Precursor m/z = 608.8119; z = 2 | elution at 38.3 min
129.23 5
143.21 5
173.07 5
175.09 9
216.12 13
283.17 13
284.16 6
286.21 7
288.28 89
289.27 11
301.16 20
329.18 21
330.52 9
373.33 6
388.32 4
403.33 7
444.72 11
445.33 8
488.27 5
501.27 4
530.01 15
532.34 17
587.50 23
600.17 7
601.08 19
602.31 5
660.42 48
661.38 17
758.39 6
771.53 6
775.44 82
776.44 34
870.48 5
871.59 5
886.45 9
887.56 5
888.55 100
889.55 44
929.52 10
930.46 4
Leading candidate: [Carbamyl]-DGIIDKEDLR, 85%
Mods: carbamylation on the N-terminus | Theoretical neutral mass: 1215.6095 Da | Precursor error: -0.2 ppm | Matched intensity: 79% | Protein: Myosin regulatory light chain 11 (MYL11, Q96A32) | Protein positions: 42-51
Peak identities: y1 175.09, b2 216.12, y2 288.28, a3 301.16, b3 329.18, y6^2 388.32, y3 403.33, y7^2 444.72, y8^2 501.27, y9^2 530.01, y4 532.34, y5 660.42, y5+i 661.38, y6-NH3 758.39, y6 775.44, y6+i 776.44, y7-H2O 870.48, y7-NH3 871.59, y7 888.55, y7+i 889.55, b8 929.52, b8+i 930.46

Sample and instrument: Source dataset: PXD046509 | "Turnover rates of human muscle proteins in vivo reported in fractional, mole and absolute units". Material from Homo sapiens was analysed. Three physically active volunteers drank deuterium oxide daily for 12 days, with vastus lateralis biopsies taken on days 8 and 12. Label-free proteomics measured protein abundance and fractional turnover from peptide mass isotopomer changes, to compare turnover in fractional, molar and absolute units. Recorded for this sample: material: vastus lateralis muscle; clinical group: healthy, physically active; treatment: daily deuterium oxide (D2O) intake; time: day 8 of D2O intake. Digestion was done with trypsin. The instrument in this experiment was Q Exactive HF; ions were fragmented by HCD. Fragment masses are of low resolution, good to about 0.5 m/z.